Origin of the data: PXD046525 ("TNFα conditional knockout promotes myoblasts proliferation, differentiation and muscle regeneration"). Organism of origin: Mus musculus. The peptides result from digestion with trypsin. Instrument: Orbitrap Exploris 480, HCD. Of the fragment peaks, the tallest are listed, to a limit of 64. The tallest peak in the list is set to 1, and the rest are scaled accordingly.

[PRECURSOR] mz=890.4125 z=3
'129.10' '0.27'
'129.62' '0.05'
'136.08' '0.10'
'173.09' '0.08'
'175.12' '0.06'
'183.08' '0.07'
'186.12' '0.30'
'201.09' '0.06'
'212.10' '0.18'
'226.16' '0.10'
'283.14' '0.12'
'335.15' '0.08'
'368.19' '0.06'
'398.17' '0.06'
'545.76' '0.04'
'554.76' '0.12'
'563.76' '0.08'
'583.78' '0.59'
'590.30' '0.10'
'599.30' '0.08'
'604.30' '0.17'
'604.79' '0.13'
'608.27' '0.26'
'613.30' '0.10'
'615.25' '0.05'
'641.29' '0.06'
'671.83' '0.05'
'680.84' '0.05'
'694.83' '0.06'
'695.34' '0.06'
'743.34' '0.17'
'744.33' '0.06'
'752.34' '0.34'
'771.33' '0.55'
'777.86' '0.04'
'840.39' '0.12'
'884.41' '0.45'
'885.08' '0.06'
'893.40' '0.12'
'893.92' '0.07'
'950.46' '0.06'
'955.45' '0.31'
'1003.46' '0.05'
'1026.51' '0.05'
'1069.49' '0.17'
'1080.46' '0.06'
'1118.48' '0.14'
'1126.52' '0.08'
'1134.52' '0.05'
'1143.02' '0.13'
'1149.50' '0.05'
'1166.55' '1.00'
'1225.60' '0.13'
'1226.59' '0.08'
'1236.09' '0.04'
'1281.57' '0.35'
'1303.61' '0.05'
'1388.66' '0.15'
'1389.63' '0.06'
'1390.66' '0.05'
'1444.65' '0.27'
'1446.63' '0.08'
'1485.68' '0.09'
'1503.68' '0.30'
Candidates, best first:
1) EAGKPKPEC[Carbamidomethyl]EVYDPNALYC[Carbamidomethyl]IC[Carbamidomethyl]R | 99%
PTMs: carbamidomethylation on C9, carbamidomethylation on C19 and carbamidomethylation on C21 | Formula: C114H177N31O37S3 | Precursor mass error: +2.7 ppm | Cleavages seen: 12 of 21 | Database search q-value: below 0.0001 | Taxon: Mus musculus | Order not shown by the fragments: E1-A2, G3-E10, C19-I20
Peak assignments: imm(Y) = 136.08, a2 = 173.09, y1 = 175.12, b2-H2O = 183.08, int. GK = 186.12, b2 = 201.09, int. PN = 212.10, int. KP = 226.16, int. PNA = 283.14, y2 = 335.15, b4-H2O = 368.19, int. DPNA = 398.17, b10-H2O++ = 554.76, b10++ = 563.76, y9++ = 583.78, b11-H2O++ = 604.30, b11-NH3++ = 604.79, y4 = 608.27, b11++ = 613.30, int. PEC[Carbamidomethyl]EV = 615.25, y10++ = 641.29, b12++ = 694.83, b13-H2O++ = 743.34, b13++ = 752.34, y5 = 771.33, y6 = 884.41, y7 = 955.45, y8 = 1069.49, b10 = 1126.52, y9 = 1166.55, b11 = 1225.60, y10 = 1281.57, b12 = 1388.66, y11 = 1444.65, b13-H2O = 1485.68, b13 = 1503.68